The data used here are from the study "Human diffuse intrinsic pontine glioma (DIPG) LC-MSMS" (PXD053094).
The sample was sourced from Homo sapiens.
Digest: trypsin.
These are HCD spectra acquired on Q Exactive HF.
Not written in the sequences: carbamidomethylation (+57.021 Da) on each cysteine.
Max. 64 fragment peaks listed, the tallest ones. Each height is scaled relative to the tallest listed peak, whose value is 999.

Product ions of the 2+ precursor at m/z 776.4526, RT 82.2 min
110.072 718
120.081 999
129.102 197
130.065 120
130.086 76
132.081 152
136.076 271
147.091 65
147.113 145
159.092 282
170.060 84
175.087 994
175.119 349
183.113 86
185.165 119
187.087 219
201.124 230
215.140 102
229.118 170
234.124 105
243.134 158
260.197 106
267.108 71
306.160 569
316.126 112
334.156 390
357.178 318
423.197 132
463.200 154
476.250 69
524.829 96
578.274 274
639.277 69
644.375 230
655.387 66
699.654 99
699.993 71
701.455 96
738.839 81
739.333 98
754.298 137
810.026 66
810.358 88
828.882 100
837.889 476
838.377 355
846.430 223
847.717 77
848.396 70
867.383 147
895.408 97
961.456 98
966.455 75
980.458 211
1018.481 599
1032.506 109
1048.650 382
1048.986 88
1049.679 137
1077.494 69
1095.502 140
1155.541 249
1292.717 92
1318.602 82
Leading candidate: LENFPIHAITGVLK (confidence 0.90)
Modifications: none; Chemical formula: C73H118N18O19; Calculated mass: 1550.8821 Da; Precursor mass error: +5.5 ppm; Bonds covered: 6 of 13; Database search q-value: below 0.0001; Protein's organism: Homo sapiens; Measured neutral mass: 1550.891 Da; Stretches of unproven order: L1-E2, P5-H7, A8-V12
Assigned peaks: Imm-H (110.072); Imm-F (120.081); y1-H2O (129.102); y1-NH3 (130.086); y1 (147.113); a2 (215.140); b2 (243.134); y2 (260.197); b3 (357.178); y10++ (524.829); y12++ (655.387); y7 (701.455); y10 (1048.650)